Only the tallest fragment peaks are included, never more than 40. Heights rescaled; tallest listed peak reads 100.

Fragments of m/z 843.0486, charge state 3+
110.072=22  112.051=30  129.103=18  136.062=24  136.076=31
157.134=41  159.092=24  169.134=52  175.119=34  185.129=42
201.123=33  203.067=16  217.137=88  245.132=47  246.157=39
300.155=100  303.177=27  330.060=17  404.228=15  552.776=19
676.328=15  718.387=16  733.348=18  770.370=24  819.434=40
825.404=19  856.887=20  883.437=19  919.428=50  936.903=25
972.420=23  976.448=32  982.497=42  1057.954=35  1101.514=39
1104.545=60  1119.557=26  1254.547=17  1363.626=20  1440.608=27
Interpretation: IADLGNAC[Carbamidomethyl]WYDEHYTNSIQTR
Reliability: 0.99
Also possible: -
Modifications: carbamidomethylation on C8; Formula: C109H159N31O37S; Theoretical neutral mass: 2526.1234 Da; Bonds covered: 13 of 20; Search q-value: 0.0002; Taxon: Saccharomyces cerevisiae; Observed mass: 2526.124 Da
Matched peaks: 175.119 [y1 +R]; 404.228 [y3 +QT]; 718.387 [y6 +NSI]; 819.434 [y7 +T]; 982.497 [y8 +Y]; 1119.557 [y9 +H]; 1363.626 [y11 +DE]; 856.887 [y13^2+ +WY]; 936.903 [y14^2+ +C[Carbamidomethyl]]; 972.420 [y15^2+ +A]; 1057.954 [y17^2+ +GN]; 185.129 [b2 +IA]; 300.155 [b3 +D]; 157.134 [a2]; 201.123 [int. SI]; 110.072 [imm H]; 136.076 [imm Y]; 159.092 [imm W]

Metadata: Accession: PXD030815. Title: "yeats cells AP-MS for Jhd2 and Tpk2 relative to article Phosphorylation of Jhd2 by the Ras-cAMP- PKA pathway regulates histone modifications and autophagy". Species of origin: Saccharomyces cerevisiae. The study asks how glucose availability, via the Ras-cAMP-PKA pathway, regulates histone H3K4 trimethylation through phosphorylation of the demethylase Jhd2 by the PKA subunit Tpk2. Affinity purification-mass spectrometry of tagged Jhd2 and Tpk2 from yeast was used to find interacting proteins and to map Jhd2 phosphorylation sites (S321, S340). Experimental condition: material: affinity-purified protein complexes from cell lysate; medium: YPD rich medium; time: grown to OD600 1.0; extract: anti-FLAG or IgG bead affinity purification, on-bead trypsin digest. Digestion protease: trypsin. Note that the data were acquired on Q Exactive HF with HCD fragmentation.